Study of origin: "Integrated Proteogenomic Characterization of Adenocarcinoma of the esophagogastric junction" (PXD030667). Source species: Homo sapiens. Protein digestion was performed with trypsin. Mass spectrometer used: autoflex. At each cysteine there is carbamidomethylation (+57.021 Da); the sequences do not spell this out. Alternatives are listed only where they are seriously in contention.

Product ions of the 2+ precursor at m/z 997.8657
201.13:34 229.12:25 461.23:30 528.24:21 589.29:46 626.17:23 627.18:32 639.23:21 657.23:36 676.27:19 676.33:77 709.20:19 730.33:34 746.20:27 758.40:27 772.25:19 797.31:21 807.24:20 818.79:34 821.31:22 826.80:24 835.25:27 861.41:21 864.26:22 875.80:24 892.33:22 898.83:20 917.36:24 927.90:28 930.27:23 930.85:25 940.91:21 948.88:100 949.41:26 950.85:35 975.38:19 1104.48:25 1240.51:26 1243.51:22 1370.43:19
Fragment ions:
948.88 p-H3PO4²⁺
676.33 y6
589.29 y5
657.23 b6-H3PO4
730.33 y7-NH3
201.13 a2
461.23 y4
1240.51 y12
229.12 b2
626.17 b5
892.33 y17-H3PO4²⁺
676.27 y13-H2O²⁺
Top candidate: IDS[+79.9663]DDESDSGM[+15.9949]ASQADQK (confidence 0.75)
Precursor neutral mass: 1993.717 Da